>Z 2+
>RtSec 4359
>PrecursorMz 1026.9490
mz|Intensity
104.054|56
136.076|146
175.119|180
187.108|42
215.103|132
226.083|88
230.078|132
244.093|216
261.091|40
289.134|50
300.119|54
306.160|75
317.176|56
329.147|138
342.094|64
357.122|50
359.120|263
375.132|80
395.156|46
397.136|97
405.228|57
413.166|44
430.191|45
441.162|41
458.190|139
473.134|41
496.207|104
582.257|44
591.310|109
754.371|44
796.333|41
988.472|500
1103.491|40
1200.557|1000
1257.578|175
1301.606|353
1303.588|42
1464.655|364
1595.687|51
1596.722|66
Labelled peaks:
mz,ion
104.054,imm(M)
136.076,imm(Y)
175.119,y1
187.108,a2
215.103,b2
226.083,int. NE-H2O
230.078,int. DN
244.093,int. NE
261.091,int. EM
289.134,y2-NH3
300.119,int. PDS
306.160,y2
329.147,b3
357.122,int. NEM-H2O
359.120,int. DNE
375.132,int. NEM
405.228,y3
430.191,a4
441.162,b4-NH3
458.190,b4
591.310,y4
754.371,y5
796.333,int. PDSFYW
988.472,y7
1103.491,y8
1200.557,y9
1301.606,y10
1464.655,y11
Top candidate: VDNEMYTPDSFYWVMR (confident, 99%)
Modified residues: none | Bonds covered: 13 of 15 | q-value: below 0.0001 | Observed mass: 2051.883 Da | Stretches of unproven order: V1-D2, S10-F11

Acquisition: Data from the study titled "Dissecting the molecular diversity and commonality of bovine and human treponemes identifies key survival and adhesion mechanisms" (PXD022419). The sample: material: cell pellet. Cleaved with trypsin. Data acquired on Q Exactive.